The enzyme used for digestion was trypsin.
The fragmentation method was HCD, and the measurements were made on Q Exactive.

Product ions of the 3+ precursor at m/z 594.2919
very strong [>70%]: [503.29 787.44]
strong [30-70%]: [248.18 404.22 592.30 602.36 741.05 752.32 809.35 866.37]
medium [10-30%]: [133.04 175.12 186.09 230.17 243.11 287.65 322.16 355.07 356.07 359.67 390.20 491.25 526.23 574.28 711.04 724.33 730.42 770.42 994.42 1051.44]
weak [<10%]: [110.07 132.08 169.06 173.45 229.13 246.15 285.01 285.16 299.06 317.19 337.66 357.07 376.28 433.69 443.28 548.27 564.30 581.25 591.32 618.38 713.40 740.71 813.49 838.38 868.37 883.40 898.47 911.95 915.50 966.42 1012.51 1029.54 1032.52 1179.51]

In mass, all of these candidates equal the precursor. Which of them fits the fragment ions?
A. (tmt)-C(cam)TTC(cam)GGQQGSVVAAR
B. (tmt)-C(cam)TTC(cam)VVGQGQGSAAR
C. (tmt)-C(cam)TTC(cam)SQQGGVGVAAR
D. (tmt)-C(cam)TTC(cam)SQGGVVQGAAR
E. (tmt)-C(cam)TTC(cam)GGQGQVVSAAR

E; (tmt)-C(cam)TTC(cam)GGQGQVVSAAR.

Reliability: very strong
Ions assigned:
mz,ion
133.04,imm C(cam)
175.12,y1
186.09,internal GQ
229.13,y2-NH3
230.17,cleaved tag
243.11,internal GGQ
246.15,y2
285.16,internal GQV
317.19,y3
390.20,b1
404.22,y4
491.25,b2
503.29,y5
564.30,a3
574.28,b3-H2O
592.30,b3
602.36,y6
713.40,y7-NH3
724.33,a4
730.42,y7
752.32,b4
770.42,y8-NH3
787.44,y8
809.35,b5
838.38,a6
866.37,b6
898.47,y9-NH3
915.50,y9
994.42,b7
1012.51,y11-NH3
1029.54,y11
1051.44,b8
1179.51,b9